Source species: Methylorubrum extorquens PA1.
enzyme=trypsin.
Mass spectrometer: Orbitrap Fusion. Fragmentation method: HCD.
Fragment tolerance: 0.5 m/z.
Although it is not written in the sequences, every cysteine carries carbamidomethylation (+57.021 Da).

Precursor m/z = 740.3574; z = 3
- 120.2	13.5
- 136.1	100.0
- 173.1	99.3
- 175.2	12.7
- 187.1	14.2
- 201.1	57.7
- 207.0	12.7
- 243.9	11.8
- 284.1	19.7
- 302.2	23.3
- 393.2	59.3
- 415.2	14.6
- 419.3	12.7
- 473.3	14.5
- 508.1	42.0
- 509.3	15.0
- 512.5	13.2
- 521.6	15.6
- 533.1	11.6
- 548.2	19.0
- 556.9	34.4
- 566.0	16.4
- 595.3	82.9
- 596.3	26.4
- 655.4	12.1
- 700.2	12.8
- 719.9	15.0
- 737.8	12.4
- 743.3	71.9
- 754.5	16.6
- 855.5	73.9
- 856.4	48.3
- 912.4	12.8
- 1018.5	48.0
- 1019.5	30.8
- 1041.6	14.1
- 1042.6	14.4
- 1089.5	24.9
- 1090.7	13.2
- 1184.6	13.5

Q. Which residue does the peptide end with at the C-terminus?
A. It is arginine (R).

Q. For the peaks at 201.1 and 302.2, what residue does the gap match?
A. Between the peaks lies a gap of 101.1, matching threonine (T), for which the residue mass is 101.0.

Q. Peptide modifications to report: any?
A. The answer is no.

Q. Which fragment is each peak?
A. 175.2: y(1)+; 393.2: y(3)+; 508.1: y(4)+; 595.3: y(5)+; 855.5: y(7)+; 1018.5: y(8)+; 1089.5: y(9)+; 201.1: b(2)+; 302.2: b(3)+; 415.2: b(4)+; 566.0: b(11)++; 284.1: b(3)-H2O+; 1041.6: b(10)-H2O+; 556.9: b(11)-H2O++; 173.1: a(2)+; 120.2: Imm-F; 136.1: Imm-Y; 509.3: y(4)+ iso1; 596.3: y(5)+ iso1; 1019.5: y(8)+ iso1; 1090.7: y(9)+ iso1

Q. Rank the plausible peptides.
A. TVTIEEVGETAAYLFSDMSR
P(correct): 99%

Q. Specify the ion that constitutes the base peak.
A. Ion Imm-Y is the peak at m/z 136.1: the immonium ion of tyrosine.